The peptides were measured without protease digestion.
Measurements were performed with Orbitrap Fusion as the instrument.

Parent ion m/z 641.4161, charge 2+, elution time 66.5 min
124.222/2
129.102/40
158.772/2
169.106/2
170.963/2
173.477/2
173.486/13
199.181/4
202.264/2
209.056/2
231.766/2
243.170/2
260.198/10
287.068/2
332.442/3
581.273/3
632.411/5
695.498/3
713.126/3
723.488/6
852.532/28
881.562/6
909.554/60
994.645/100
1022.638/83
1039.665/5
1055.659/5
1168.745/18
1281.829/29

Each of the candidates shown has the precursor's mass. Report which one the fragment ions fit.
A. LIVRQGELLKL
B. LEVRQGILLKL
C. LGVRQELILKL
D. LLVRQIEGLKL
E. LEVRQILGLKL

Chosen: D (LLVRQIEGLKL).

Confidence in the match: 99%
Matched peaks:
a9 994.645
b9 1022.638
b8 909.554
p 1281.829
b7 852.532
y10 1168.745
y2 260.198
a8 881.562
b6 723.488
y9 1055.659
p-18^2+ 632.411
a2 199.181
a6 695.498
y2-17 243.170